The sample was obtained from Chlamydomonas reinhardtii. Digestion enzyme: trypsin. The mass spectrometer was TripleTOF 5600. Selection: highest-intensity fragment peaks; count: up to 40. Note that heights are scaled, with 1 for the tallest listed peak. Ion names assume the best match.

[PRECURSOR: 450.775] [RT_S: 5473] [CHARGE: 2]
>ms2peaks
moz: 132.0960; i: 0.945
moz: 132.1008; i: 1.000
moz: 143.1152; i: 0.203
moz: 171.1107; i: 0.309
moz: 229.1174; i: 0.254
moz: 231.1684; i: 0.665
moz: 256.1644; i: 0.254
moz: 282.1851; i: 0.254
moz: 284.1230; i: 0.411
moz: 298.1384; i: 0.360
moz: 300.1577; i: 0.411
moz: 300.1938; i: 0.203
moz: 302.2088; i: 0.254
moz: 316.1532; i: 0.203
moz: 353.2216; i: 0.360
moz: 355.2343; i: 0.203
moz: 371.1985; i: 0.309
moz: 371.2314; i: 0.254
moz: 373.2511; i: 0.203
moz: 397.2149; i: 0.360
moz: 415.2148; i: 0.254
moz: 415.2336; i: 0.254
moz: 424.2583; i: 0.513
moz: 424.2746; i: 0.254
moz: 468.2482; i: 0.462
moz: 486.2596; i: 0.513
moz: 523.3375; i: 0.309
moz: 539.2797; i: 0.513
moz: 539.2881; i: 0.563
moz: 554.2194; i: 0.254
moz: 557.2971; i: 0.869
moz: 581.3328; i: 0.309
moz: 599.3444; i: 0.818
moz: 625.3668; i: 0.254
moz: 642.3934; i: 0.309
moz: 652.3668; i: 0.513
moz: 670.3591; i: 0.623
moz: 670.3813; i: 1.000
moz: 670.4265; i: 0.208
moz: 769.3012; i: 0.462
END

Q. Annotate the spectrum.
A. 132.1008 [y1+ +L] | 231.1684 [y2+ +V] | 302.2088 [y3+ +A] | 373.2511 [y4+ +A] | 229.1174 [b2+ +LD] | 316.1532 [b3+ +S] | 415.2148 [b4+ +V] | 599.3444 [b6+ +LA] | 670.3813 [b7+ +A] | 355.2343 [y4-H2O+] | 298.1384 [b3-H2O+] | 397.2149 [b4-H2O+] | 581.3328 [b6-H2O+] | 652.3668 [b7-H2O+] | 256.1644 [int. LAA] | 282.1851 [int. SVL-H2O] | 300.1938 [int. SVL] | 371.2314 [int. SVLA]

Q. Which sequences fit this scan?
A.
* LDSVLAAVL | firm

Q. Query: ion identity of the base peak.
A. The peak at m/z 132.1008 is y1+: the last residue (L), charge 1+.